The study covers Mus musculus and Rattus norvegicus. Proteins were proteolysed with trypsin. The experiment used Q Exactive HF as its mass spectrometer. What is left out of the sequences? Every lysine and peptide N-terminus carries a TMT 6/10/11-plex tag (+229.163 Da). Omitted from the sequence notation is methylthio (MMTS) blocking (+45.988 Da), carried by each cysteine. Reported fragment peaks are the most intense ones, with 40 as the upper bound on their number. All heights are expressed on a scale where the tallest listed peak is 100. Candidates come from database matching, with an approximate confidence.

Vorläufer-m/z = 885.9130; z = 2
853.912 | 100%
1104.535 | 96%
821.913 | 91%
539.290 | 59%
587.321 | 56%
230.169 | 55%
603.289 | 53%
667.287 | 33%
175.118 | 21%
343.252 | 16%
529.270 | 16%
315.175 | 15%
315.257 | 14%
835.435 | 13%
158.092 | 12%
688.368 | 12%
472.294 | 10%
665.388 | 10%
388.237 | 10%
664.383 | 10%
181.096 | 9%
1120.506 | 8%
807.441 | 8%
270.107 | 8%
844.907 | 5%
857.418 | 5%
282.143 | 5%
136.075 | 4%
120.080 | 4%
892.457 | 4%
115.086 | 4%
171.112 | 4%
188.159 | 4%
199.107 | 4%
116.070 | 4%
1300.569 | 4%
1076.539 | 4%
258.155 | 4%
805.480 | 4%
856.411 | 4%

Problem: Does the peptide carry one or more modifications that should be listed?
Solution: Yep: oxidation on M11 and oxidation on M12.

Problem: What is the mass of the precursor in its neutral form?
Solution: The calculation (m/z − 1.00728) × 2 returns 1769.811 Da.

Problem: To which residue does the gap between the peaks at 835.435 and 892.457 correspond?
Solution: A residue mass of 57.021, that of glycine (G), matches the observed gap of 57.022.

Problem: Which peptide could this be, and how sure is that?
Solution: LEDTFGPDPTM[Oxidation]M[Oxidation]R [high, 99%]

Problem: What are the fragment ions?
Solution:
120.080,immonium F
158.092,y1-NH3
175.118,y1
230.169,cleaved tag
258.155,y2-CH4SO
270.107,internal GPD
315.257,a1
343.252,b1
472.294,b2
587.321,b3
603.289,y5-CH4SO
667.287,y5
688.368,b4
807.441,a5
835.435,b5
853.912,precursor-CH4SO++
892.457,b6
1076.539,a8
1104.535,b8
1120.506,y10-CH4SO

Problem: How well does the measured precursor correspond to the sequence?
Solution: The m/z calculates to 885.9156, so the error is -3.0 ppm.

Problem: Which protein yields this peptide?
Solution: CCN family member 2 (Ccn2, P29268, Mus musculus), residues 183 to 195; it is shared, with other genes numbering 2.

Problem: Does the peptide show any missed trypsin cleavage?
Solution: Missed sites: 0.